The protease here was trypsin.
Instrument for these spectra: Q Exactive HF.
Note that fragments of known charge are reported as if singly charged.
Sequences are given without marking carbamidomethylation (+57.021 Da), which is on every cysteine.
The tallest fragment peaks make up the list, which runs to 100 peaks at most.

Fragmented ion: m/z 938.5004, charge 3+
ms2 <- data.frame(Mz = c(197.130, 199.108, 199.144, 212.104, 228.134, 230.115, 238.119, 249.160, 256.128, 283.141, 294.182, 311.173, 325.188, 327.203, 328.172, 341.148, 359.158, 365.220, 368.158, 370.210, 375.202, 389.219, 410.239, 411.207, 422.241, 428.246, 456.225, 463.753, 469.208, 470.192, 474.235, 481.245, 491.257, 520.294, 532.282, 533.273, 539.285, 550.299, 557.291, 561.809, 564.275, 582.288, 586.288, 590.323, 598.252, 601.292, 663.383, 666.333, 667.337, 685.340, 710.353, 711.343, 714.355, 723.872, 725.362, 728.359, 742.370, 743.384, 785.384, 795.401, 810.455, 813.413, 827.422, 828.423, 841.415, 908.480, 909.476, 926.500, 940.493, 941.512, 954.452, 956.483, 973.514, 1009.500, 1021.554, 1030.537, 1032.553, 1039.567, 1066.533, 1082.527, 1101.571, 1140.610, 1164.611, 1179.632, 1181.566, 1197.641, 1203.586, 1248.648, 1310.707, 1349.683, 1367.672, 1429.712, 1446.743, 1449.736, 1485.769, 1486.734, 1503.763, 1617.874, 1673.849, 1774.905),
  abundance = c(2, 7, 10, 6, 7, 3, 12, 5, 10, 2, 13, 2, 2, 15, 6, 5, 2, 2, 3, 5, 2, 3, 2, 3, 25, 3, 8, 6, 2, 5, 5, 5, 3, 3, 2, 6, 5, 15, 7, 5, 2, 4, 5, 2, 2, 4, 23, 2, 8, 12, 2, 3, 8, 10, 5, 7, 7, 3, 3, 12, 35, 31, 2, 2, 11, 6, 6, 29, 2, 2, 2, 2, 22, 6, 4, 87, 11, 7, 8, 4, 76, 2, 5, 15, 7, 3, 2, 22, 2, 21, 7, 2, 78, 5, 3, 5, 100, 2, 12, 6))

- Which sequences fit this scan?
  {"VVQTEGAGALLTGIGPTFAGYFLQGAFK": "almost certain, 99%"}

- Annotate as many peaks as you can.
  199.108 = int. PT | 199.144 = b2 | 212.104 = int. QT-H2O | 228.134 = int. VQ | 230.115 = int. QT | 238.119 = int. GPT-H2O | 256.128 = int. GPT | 294.182 = y2 | 325.188 = int. GIGP | 327.203 = b3 | 341.148 = int. QTE-H2O | 359.158 = int. QTE | 365.220 = y3 | 368.158 = int. GYF | 370.210 = int. LQGA | 389.219 = int. FLQ | 410.239 = b4-H2O | 422.241 = y4 | 428.246 = b4 | 474.235 = int. PTFAG | 481.245 = int. GYFL | 533.273 = y5-NH3 | 539.285 = b5-H2O | 550.299 = y5 | 557.291 = b5 | 663.383 = y6 | 666.333 = y12-H2O^2 | 667.337 = b7-H2O | 685.340 = b7 | 723.872 = y13^2 | 742.370 = b8 | 743.384 = y14-H2O^2 | 795.401 = b9-H2O | 810.455 = y7 | 813.413 = b9 | 828.423 = y16-H2O^2 | 908.480 = b10-H2O | 909.476 = b10-NH3 | 926.500 = b10 | 956.483 = y8-NH3 | 973.514 = y8 | 1021.554 = b11-H2O | 1030.537 = y9 | 1039.567 = b11 | 1101.571 = y10 | 1140.610 = b12 | 1179.632 = b13-H2O | 1197.641 = b13 | 1248.648 = y11 | 1310.707 = b14 | 1349.683 = y12 | 1429.712 = y13-NH3 | 1446.743 = y13 | 1485.769 = y14-H2O | 1486.734 = y14-NH3 | 1503.763 = y14 | 1673.849 = y16 | 1774.905 = y17

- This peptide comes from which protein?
  Mitochondrial phosphate carrier protein (SMACR_04143, A0A8S8ZS97), residues 75 to 102.

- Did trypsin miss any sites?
  None.

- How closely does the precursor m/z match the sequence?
  By calculation the m/z is 938.5006, which means an error of -0.2 ppm.